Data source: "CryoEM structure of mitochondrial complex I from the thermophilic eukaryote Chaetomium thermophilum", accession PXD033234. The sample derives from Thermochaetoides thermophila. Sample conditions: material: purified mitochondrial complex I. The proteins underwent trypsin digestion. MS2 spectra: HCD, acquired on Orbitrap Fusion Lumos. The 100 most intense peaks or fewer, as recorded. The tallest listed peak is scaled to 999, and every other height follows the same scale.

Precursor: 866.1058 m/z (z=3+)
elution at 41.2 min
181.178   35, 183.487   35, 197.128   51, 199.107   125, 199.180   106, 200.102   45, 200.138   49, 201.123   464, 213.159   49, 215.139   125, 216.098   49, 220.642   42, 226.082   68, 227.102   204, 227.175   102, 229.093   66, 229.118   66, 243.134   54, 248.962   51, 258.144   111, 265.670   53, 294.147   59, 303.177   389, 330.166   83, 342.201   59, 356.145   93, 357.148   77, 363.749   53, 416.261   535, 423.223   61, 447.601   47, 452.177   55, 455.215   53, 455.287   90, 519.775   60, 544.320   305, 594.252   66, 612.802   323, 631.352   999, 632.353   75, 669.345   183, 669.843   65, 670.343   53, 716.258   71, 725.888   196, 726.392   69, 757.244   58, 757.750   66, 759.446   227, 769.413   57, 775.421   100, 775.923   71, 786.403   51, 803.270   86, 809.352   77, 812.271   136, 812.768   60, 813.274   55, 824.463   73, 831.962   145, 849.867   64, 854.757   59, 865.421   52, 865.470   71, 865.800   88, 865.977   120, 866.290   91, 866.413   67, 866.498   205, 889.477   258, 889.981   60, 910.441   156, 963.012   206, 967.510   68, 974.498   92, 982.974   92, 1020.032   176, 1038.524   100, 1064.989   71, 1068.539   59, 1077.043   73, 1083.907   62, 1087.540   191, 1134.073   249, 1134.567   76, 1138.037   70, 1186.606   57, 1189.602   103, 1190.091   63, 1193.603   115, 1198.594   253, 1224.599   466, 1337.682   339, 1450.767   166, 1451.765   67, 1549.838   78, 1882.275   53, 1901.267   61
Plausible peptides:
1. SLENNNFDLVILGEKC[+47.9847]KSQLQR [highly likely]
Modified residues: trioxidation on C16
Molecular formula: C109H182N32O39S
Monoisotopic mass: 2595.2963 Da
Explained intensity: 65%
Taxon: Chaetomium thermophilum
Fragment assignments: 199.180 (internal IL-CO), 201.123 (b2), 213.159 (internal LV), 215.139 (internal LE-CO), 216.098 (internal SQ), 227.175 (internal IL), 229.093 (internal NN), 229.118 (internal DL), 243.134 (internal LE), 258.144 (internal EK), 303.177 (y2), 330.166 (b3), 416.261 (y3), 519.775 (y8²⁺), 544.320 (y4), 612.802 (y10²⁺), 631.352 (y5), 632.353 (y5 M+1), 669.345 (y11²⁺), 669.843 (y11²⁺ M+1), 670.343 (y11²⁺ M+2), 725.888 (y12²⁺), 726.392 (y12²⁺ M+1), 759.446 (y6), 775.421 (y13²⁺), 775.923 (y13²⁺ M+1), 831.962 (y14²⁺), 889.477 (y15²⁺), 889.981 (y15²⁺ M+1), 910.441 (y7), 963.012 (y16²⁺), 1020.032 (y17²⁺), 1068.539 (y18-NH3²⁺), 1134.073 (y19²⁺), 1134.567 (y19²⁺ M+1), 1189.602 (y20-H2O²⁺), 1198.594 (y20²⁺), 1224.599 (y10), 1337.682 (y11), 1450.767 (y12), 1451.765 (y12 M+1), 1549.838 (y13)